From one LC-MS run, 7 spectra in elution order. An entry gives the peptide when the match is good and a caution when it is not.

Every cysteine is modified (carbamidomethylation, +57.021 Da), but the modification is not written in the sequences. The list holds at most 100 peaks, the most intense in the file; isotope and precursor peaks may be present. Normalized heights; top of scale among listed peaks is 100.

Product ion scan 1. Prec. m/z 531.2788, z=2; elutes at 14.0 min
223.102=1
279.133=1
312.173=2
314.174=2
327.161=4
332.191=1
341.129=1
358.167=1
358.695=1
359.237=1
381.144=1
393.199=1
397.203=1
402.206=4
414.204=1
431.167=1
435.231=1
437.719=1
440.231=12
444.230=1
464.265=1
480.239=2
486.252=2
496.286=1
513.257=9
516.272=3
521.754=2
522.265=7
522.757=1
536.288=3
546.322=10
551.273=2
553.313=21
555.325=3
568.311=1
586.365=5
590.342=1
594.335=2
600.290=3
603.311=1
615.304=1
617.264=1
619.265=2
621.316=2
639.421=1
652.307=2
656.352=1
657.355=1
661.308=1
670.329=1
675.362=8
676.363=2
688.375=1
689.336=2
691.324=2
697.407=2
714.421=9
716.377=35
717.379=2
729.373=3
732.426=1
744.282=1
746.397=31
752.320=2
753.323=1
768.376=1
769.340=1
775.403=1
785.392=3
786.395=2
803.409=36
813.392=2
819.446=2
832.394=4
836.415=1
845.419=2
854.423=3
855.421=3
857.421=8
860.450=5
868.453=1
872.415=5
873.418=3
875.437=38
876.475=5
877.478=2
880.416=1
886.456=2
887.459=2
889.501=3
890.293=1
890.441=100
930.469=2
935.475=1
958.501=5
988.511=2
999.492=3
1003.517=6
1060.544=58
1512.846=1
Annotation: y2 +HR = 312.173 | y3 +Q = 440.231 | y4 +L = 553.313 | y5 +Y = 716.377 | y5^2 = 358.695 | y6 +S = 803.409 | y6^2 = 402.206 | y7 +S = 890.441 | y8 +L = 1003.517 | b6 = 621.316 | y4-NH3 = 536.288 | y6-H2O = 785.392 | y6-H2O^2 = 393.199 | y7-H2O = 872.415 | b4-H2O = 327.161 | b6-H2O = 603.311 | p-NH3^2 = 522.265 | p = 1060.544 | y5 13C = 717.379 | y6-H2O 13C = 786.395 | y7-H2O 13C = 873.418
Peptide call: GLSSYLQHR via the M+1 peak (0.99)
PTMs: none; Backbone bonds with an ion: 7 of 8; Taxon: Periconia digitata; Measured neutral mass: 1060.543 Da (M+1 peak)

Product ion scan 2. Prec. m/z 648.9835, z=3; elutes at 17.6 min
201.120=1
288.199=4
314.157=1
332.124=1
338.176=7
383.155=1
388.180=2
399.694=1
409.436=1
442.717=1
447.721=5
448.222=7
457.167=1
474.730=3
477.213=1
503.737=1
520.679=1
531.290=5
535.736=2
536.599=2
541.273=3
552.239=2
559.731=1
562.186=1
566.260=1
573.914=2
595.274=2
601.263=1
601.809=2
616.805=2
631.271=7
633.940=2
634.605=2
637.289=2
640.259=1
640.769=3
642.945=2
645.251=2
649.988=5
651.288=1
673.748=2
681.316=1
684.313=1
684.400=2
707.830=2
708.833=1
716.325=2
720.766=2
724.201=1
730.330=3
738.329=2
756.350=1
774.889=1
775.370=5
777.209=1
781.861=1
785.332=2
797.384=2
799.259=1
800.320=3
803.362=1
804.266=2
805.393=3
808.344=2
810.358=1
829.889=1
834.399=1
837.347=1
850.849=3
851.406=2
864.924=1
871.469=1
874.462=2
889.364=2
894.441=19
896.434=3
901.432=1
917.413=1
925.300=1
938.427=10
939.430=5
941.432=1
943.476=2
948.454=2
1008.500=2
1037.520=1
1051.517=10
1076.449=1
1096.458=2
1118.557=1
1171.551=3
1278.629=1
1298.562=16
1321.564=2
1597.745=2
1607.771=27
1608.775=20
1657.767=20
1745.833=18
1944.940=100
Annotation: y2 +LR = 288.199 | y4 +QD = 531.290 | y6 +EH = 797.384 | y7 +P = 894.441 | y7^2 = 447.721 | y13 = 1607.771 | b2 +TV = 201.120 | b3 +H = 338.176 | b7 = 775.370 | b7^2 = 388.180 | b8 +Y = 938.427 | b9 +I = 1051.517 | b12^2 +PEH = 707.830 | b14 +QD = 1657.767 | p = 1944.940 | b8 13C = 939.430 | y13 13C = 1608.775
Peptide call: TVHPPNEYIPEHQDLR (0.99)
PTMs: none; Backbone bonds with an ion: 8 of 15; Taxon: Periconia digitata; Measured neutral mass: 1943.929 Da

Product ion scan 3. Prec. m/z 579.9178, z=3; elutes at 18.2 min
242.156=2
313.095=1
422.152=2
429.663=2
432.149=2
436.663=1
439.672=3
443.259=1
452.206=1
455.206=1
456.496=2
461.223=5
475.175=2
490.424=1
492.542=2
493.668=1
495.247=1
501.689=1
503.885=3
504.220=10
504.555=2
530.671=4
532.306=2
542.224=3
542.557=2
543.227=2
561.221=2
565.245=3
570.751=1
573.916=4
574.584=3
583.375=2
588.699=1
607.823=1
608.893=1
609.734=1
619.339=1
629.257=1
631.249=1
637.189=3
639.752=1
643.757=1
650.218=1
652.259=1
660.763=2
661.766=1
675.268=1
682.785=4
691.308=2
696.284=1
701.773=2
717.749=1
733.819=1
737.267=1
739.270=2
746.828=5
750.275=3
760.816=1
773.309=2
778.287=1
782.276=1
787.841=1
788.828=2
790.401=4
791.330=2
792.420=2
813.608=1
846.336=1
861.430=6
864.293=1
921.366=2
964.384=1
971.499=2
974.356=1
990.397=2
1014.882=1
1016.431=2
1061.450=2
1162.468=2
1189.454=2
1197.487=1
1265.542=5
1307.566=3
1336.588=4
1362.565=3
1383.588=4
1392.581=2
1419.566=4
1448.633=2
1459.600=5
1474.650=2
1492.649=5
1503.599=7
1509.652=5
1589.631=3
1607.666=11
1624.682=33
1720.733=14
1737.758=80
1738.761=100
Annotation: y6 = 532.306 | y7 +S = 619.339 | y10 +GGG = 790.401 | y11 +A = 861.430 | y12^2 +Q = 495.247 | y16 = 1509.652 | y16^3 = 503.885 | y17 +D = 1624.682 | y17^3 = 542.224 | b15 = 1419.566 | y5-H2O = 443.259 | y12-H2O = 971.499 | y16-NH3 = 1492.649 | y16-NH3^2 = 746.828 | y17-NH3 = 1607.666 | b16-NH3 = 1503.599 | p-H2O^3 = 573.916 | p = 1737.758 | y17^3 13C = 542.557 | p 13C = 1738.761
Peptide call: LDEPQLQAGGGSAAATAK plus an iron(III) ion in place of three protons (+52.911 Da), site not determined (0.40)
Measured neutral mass: 1736.732 Da

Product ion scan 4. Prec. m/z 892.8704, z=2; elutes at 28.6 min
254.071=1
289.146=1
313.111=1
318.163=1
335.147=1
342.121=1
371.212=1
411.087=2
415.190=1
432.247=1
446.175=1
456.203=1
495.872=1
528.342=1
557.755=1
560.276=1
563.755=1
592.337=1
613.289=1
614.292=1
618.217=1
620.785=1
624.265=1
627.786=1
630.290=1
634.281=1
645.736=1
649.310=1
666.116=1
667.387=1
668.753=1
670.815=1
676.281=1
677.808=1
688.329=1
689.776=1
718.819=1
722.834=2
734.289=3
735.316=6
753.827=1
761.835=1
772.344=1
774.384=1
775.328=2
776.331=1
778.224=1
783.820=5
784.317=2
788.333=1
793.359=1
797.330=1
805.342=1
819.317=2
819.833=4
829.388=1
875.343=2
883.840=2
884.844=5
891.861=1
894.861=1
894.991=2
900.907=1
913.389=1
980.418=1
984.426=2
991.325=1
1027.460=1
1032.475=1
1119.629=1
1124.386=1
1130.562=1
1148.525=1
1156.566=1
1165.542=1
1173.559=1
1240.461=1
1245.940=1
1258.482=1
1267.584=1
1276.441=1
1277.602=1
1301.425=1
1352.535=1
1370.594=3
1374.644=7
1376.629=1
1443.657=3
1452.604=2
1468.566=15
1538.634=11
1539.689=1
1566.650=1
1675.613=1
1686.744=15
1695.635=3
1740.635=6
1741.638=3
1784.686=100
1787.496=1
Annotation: y3 +VAE = 318.163 | y8 = 913.389 | y9 +A = 984.426 | y12 +PPV = 1277.602 | y13 +P = 1374.644 | b3 +NES[Phospho] = 411.087 | b12 = 1352.535 | b13^2 +D = 734.289 | b14 +V = 1566.650 | b14^2 = 783.820 | y12-H2O^2 = 630.290 | y14-H3PO4 = 1443.657 | b3-H3PO4 = 313.111 | b8-H3PO4 = 774.384 | b12-H3PO4^2 = 627.786 | b15-H3PO4 = 1539.689 | a14 = 1538.634 | b14^2 13C = 784.317
Peptide call: NES[Phospho]PPPVAHDDLDVAE (0.85)
PTMs: phosphorylation on S3; Backbone bonds with an ion: 7 of 15; Taxon: Periconia digitata; Measured neutral mass: 1783.726 Da

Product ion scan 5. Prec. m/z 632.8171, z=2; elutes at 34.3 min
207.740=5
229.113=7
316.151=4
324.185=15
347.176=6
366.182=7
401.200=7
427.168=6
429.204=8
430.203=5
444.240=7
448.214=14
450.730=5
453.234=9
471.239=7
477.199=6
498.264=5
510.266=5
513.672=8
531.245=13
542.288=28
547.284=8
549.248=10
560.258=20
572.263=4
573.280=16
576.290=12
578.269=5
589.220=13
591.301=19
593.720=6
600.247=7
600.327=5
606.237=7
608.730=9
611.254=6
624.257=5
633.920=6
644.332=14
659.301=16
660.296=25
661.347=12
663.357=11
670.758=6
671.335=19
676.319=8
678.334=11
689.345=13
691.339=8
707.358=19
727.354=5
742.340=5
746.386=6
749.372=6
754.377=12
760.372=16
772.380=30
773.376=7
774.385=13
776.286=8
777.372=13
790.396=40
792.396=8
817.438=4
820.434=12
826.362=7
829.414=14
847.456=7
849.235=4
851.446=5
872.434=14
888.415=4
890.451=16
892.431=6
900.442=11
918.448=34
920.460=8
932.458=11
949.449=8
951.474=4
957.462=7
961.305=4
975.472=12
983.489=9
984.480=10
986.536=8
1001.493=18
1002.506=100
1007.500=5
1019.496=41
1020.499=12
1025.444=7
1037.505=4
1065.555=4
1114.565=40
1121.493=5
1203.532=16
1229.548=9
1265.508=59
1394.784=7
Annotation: y5 = 576.290 | b4 = 471.239 | b5 +A = 542.288 | b6 +F = 689.345 | b7 +T = 790.396 | b8 +Q = 918.448 | b9 +T = 1019.496 | y2-NH3 = 229.113 | y7-NH3 = 777.372 | b3-H2O = 324.185 | b4-H2O = 453.234 | b6-H2O = 671.335 | b7-H2O = 772.380 | b8-H2O = 900.442 | b9-H2O = 1001.493 | b10-H2O = 1114.565 | a6 = 661.347 | a8 = 890.451 | int TQTI = 444.240 | int AFTQ = 448.214 | b9 13C = 1020.499
Peptide call: EIVEAFTQTIN (0.99)
PTMs: none; Backbone bonds with an ion: 6 of 10; Taxon: Periconia digitata; Measured neutral mass: 1263.620 Da

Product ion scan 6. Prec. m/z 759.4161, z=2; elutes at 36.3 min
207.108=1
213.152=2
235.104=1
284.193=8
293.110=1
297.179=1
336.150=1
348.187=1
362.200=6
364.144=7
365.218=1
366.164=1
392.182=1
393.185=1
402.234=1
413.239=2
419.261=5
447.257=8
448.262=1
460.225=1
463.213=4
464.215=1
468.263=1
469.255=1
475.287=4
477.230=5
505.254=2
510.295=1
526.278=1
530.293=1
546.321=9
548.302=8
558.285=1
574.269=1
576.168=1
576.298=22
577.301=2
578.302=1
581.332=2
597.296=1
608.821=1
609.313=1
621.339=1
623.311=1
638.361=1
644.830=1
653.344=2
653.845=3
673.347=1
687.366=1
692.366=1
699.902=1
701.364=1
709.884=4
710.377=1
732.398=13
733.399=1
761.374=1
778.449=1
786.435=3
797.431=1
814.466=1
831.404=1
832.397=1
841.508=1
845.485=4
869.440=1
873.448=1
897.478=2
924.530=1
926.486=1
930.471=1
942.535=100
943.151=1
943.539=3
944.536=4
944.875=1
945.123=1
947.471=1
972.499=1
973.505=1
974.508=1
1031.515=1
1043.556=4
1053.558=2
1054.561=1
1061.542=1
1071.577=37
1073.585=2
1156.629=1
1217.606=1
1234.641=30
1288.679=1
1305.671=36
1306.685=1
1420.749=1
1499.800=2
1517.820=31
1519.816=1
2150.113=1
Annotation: y4 = 362.200 | y5 +I = 475.287 | y6 +A = 546.321 | y7 +W = 732.398 | y8 +I = 845.485 | y9 +P = 942.535 | y10 +E = 1071.577 | y11 +Y = 1234.641 | y12 +A = 1305.671 | y12^2 = 653.344 | y13^2 +I = 709.884 | b3 +VIA = 284.193 | b4 +Y = 447.257 | b5 +E = 576.298 | b6 +P = 673.347 | b7 +I = 786.435 | b8 +W = 972.499 | b9 +A = 1043.556 | b10 +I = 1156.629 | y9-H2O = 924.530 | y10-H2O = 1053.558 | y11-NH3 = 1217.606 | y11-H2O^2 = 608.821 | y11-NH3^2 = 609.313 | y12-NH3^2 = 644.830 | y13-NH3^2 = 701.364 | b5-H2O = 558.285 | a4 = 419.261 | a5 = 548.302 | p = 1517.820 | int AY = 235.104 | int YE = 293.110 | int IAY = 348.187 | int IAYE = 477.230 | int PIWAIG = 638.361 | b4 13C = 448.262 | b5 13C = 577.301 | b5 13C2 = 578.302 | y7 13C = 733.399 | y9 13C = 943.539 | y9 13C2 = 944.536 | y10-H2O 13C = 1054.561 | y12 13C = 1306.685
Peptide call: VIAYEPIWAIGTGK (0.99)
PTMs: none; Backbone bonds with an ion: 10 of 13; Taxon: Periconia digitata; Measured neutral mass: 1516.818 Da

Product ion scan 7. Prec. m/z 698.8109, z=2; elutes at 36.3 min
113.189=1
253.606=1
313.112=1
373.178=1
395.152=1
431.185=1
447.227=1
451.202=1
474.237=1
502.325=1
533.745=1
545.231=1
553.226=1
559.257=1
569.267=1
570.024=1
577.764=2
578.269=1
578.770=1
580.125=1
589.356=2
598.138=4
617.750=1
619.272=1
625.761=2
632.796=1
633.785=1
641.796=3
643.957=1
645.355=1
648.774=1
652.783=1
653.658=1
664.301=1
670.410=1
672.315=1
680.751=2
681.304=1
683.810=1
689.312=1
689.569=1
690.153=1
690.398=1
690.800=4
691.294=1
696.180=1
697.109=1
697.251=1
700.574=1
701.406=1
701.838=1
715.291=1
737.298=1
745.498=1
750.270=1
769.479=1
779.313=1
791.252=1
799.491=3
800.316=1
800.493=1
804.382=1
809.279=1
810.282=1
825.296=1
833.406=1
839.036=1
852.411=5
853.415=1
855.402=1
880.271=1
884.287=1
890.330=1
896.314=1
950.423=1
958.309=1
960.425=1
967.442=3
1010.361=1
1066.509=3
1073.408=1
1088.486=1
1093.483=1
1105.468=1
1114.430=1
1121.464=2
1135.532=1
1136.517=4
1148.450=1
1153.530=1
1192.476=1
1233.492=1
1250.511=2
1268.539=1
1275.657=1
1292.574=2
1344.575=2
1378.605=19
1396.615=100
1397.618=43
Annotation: y4 = 502.325 | y5 +S = 589.356 | y7 +PI = 799.491 | y8 +D[Cation:Fe] = 967.442 | y9 +V = 1066.509 | y9^2 = 533.745 | y10 +S = 1153.530 | b5 = 598.138 | b10 = 1121.464 | b11 +E = 1250.511 | y8-NH3 = 950.423 | y10-H2O = 1135.532 | y10-NH3 = 1136.517 | y11-NH3^2 = 632.796 | b3-H2O = 313.112 | b5-H2O = 580.125 | b7-NH3 = 791.252 | b11-NH3 = 1233.492 | p = 1396.615 | y7 13C = 800.493 | p 13C = 1397.618
Peptide call: DQSVDPISLLEK + an iron(III) ion in place of three protons (+52.911 Da) (site open) (0.40)
Measured neutral mass: 1395.607 Da

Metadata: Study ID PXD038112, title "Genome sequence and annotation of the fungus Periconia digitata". Species of origin: Periconia digitata. Proteomic data were generated to support genome annotation of the fungus Periconia digitata, grown in several liquid media. Mycelium proteins were extracted sequentially with different buffers and analysed by LC-MS/MS. Sample details: strain: Y3 (CNCM I-4278); material: mycelium. Digested with trypsin. Recorded on timsTOF Pro.